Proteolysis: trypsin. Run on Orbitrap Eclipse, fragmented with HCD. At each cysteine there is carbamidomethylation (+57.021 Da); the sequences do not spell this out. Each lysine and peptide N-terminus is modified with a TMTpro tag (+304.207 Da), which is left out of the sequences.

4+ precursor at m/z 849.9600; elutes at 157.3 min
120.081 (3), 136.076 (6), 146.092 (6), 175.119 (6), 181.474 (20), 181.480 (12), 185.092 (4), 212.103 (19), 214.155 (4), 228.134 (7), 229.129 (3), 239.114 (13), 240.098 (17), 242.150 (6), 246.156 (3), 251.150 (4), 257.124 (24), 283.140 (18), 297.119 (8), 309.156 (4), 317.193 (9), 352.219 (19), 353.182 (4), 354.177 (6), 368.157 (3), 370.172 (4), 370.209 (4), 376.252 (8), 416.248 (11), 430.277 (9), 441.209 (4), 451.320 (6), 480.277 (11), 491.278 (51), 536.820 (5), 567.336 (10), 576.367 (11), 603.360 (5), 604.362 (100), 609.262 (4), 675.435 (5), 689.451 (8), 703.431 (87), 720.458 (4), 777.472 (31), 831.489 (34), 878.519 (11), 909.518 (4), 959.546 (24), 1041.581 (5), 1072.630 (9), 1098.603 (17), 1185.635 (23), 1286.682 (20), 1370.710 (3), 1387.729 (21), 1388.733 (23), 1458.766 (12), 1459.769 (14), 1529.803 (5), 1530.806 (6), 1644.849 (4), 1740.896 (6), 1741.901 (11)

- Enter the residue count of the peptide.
  Its length is 30 residues.

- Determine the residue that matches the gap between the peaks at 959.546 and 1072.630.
  With a residue mass of 113.084, leucine or isoleucine (L/I) matches the gap of 113.084.

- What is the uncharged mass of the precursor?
  The calculation (m/z − 1.00728) × 4 returns 3395.811 Da.

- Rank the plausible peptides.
  ADIVQQLLQQGASPNAATTSGYTPLHLAAR
Certainty: 99%
Alternative assignments: -

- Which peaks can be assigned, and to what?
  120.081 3 ?
136.076 6 immonium Y
146.092 6 ?
175.119 6 y1
181.474 20 ?
181.480 12 ?
185.092 4 int. SP
212.103 19 int. PN
214.155 4 int. QL-CO
228.134 7 int. VQ
229.129 3 y2-NH3
239.114 13 ?
240.098 17 ?
242.150 6 int. QL
246.156 3 y2
251.150 4 int. LH
257.124 24 int. QQ
283.140 18 int. PNA
297.119 8 ?
309.156 4 ?
317.193 9 y3
352.219 19 ?
353.182 4 ?
354.177 6 int. PNAA
368.157 3 ?
370.172 4 int. ASPN
370.209 4 int. QQL
376.252 8 b1
416.248 11 ?
430.277 9 y4
441.209 4 ?
451.320 6 ?
480.277 11 ?
491.278 51 b2
536.820 5 ?
567.336 10 y5
576.367 11 a3
603.360 5 int. PLHLAA
604.362 100 b3
609.262 4 ?
675.435 5 a4
689.451 8 ?
703.431 87 b4
720.458 4 ?
777.472 31 y7
831.489 34 b5
878.519 11 y8
909.518 4 ?
959.546 24 b6
1041.581 5 y9
1072.630 9 b7
1098.603 17 y10
1185.635 23 y11
1286.682 20 y12
1370.710 3 y13-NH3
1387.729 21 y13
1388.733 23 y27-NH3^2
1458.766 12 y14
1459.769 14 y14 M+1
1529.803 5 y15
1530.806 6 y15 M+1
1644.849 4 ?
1740.896 6 y17
1741.901 11 y17 M+1

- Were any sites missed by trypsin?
  None were missed.

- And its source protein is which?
  Ankyrin-3 (Ank3, G5E8K5, Mus musculus), residues 495 to 524.